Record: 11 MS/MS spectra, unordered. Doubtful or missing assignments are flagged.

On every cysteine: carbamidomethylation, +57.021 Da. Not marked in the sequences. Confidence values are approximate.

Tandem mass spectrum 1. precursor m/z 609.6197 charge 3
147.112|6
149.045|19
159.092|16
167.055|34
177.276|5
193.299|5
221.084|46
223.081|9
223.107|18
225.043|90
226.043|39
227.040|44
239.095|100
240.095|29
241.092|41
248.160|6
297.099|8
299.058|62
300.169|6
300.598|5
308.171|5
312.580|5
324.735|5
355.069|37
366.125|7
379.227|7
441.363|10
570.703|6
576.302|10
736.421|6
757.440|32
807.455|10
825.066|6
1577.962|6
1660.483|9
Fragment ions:
| m/z | ion |
|---|---|
| 147.112 | y1 +K |
| 248.160 | y2 +T |
| 576.302 | y5 +DNV |
| 366.125 | b3 +SYD |
| 223.107 | a2 |
| 159.092 | immonium W |
Sequence: SYDLWASEDALDNVTK (prob. 90%)
Calculated monoisotopic mass: 1825.8370 Da

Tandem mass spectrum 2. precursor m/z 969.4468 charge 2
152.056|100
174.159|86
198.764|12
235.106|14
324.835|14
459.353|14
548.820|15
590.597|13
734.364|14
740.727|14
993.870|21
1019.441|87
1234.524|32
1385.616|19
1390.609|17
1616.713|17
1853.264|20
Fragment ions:
| m/z | ion |
|---|---|
| 1019.441 | y8 |
| 1234.524 | y10 +SQ |
| 1390.609 | y12 +GV |
| 235.106 | b2 +SF |
Sequence: SFAELGVSQPLCDACQR (prob. 90%)
Calculated monoisotopic mass: 1936.8771 Da

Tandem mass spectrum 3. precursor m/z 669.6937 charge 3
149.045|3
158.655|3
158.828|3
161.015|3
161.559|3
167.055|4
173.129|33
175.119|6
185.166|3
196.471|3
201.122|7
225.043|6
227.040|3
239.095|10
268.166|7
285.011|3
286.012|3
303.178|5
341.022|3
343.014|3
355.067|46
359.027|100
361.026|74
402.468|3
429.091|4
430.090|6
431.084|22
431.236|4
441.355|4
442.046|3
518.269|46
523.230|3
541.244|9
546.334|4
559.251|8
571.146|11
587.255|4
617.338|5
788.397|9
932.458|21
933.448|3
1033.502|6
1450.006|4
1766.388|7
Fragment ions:
| m/z | ion |
|---|---|
| 175.119 | y1 +R |
| 303.178 | y3 +GA |
| 431.236 | y4 +Q |
| 518.269 | y5 +S |
| 617.338 | y6 +V |
| 788.397 | y8 +GN |
| 932.458 | y10 +GS |
| 1033.502 | y11 +T |
| 201.122 | b2 +SL |
| 173.129 | a2 |
| 268.166 | internal LGP |
Sequence: SLGPLIFVFTGSGNVSQGAR (prob. 90%)
Calculated monoisotopic mass: 2006.0585 Da

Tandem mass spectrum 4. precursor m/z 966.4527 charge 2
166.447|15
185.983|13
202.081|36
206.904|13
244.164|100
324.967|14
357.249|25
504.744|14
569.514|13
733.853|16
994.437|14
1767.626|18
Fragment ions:
| m/z | ion |
|---|---|
| 244.164 | y2 +PK |
| 357.249 | y3 +I |
| 202.081 | b2 +SN |
Sequence: SNLDDDQNVENPAYIPK (prob. 60%)

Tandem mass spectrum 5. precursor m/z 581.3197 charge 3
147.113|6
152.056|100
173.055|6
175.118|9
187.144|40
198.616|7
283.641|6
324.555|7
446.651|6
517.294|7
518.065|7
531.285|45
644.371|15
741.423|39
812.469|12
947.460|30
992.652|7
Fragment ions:
| m/z | ion |
|---|---|
| 175.118 | y1 +R |
| 531.285 | y5 |
| 644.371 | y6 +I |
| 741.423 | y7 +P |
Sequence: ASLSGGVSSLAAPISTAPR (prob. 90%)
Calculated monoisotopic mass: 1740.9370 Da

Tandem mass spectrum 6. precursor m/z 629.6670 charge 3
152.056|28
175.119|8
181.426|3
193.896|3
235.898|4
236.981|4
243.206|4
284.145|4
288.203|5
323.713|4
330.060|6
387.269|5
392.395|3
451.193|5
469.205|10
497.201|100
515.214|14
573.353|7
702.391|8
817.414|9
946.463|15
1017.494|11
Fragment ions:
| m/z | ion |
|---|---|
| 175.119 | y1 +R |
| 288.203 | y2 +L |
| 387.269 | y3 +V |
| 573.353 | y4 +W |
| 702.391 | y5 +E |
| 817.414 | y6 +D |
| 946.463 | y7 +E |
| 1017.494 | y8 +A |
Sequence: LGTLETLAAAEDEWVLR (prob. 99%)
Calculated monoisotopic mass: 1885.9785 Da

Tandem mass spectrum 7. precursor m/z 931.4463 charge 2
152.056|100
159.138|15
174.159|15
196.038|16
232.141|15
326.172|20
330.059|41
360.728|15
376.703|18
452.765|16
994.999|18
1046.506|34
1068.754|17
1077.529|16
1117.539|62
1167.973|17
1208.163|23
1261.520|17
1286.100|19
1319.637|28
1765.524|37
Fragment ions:
| m/z | ion |
|---|---|
| 232.141 | y2 +GR |
| 1046.506 | y10 |
| 1117.539 | y11 +A |
| 1319.637 | y13 +TT |
Sequence: WGGELTTAGNMQAEALGR (prob. 60%)

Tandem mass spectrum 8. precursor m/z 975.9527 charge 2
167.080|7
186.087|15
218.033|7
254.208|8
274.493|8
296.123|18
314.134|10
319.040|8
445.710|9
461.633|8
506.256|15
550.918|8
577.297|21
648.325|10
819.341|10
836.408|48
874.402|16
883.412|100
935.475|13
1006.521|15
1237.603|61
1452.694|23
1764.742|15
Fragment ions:
| m/z | ion |
|---|---|
| 506.256 | y5 |
| 577.297 | y6 +A |
| 648.325 | y7 +A |
| 836.408 | y9 +ST |
| 935.475 | y10 +V |
| 1006.521 | y11 +A |
| 1237.603 | y14 +GSS |
| 1452.694 | y16 +SQ |
| 883.412 | y19^2 +PSE |
| 186.087 | b2 +AN |
| 874.402 | y19-H2O^2 |
| 296.123 | internal PSE-H2O |
| 314.134 | internal PSE |
Sequence: ANPSESQGSSAVSTAASNASK (prob. 90%)
Calculated monoisotopic mass: 1949.8926 Da

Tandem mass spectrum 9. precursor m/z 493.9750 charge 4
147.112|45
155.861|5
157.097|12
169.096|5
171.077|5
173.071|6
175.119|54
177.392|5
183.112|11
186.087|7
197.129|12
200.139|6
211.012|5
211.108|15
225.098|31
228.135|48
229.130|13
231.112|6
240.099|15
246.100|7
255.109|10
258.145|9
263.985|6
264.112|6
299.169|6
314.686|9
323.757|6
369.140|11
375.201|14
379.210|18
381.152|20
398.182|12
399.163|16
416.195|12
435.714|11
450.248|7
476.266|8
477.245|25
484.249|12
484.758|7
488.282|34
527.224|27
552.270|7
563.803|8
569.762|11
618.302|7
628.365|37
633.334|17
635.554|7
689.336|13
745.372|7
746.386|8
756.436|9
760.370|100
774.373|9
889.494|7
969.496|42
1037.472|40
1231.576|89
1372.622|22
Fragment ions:
| m/z | ion |
|---|---|
| 147.112 | y1 +K |
| 1037.472 | y8 |
| 1231.576 | y10 +PP |
| 416.195 | y14^4 |
| 225.098 | b2 +HS |
| 399.163 | b4 +SS |
| 527.224 | b5 +Q |
| 264.112 | b5^2 |
| 258.145 | y2-H2O |
| 211.108 | y3-H2O^2 |
| 381.152 | b4-H2O |
| 255.109 | b5-H2O^2 |
Sequence: HSSSQQSPPHFEANYEK (prob. 90%)
Calculated monoisotopic mass: 1971.8711 Da

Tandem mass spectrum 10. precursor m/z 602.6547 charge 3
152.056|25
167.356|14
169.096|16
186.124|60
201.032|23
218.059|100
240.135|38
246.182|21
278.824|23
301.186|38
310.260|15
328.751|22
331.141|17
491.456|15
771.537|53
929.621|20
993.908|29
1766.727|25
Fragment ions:
| m/z | ion |
|---|---|
| 246.182 | y2 +VK |
| 771.537 | y7 |
| 929.621 | y9 +SA |
| 218.059 | b2 +GC |
| 331.141 | b3 +I |
Sequence: GCIVDANM(+15.99)SALSLVIVK (prob. 90%)
Calculated monoisotopic mass: 1804.9427 Da

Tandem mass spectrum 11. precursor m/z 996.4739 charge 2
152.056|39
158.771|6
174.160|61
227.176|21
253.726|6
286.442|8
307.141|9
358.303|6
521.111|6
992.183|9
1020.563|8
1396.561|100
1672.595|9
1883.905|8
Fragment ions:
| m/z | ion |
|---|---|
| 307.141 | y2 +CK |
| 1396.561 | y12 |
| 227.176 | b2 +IL |
Sequence: ILAQGIPGLDEQYGDDCK (prob. 60%)

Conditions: Species: Caenorhabditis elegans. Enzyme: trypsin. The instrument was Q Exactive. Charge deconvolution was applied to those fragments whose charge was readable.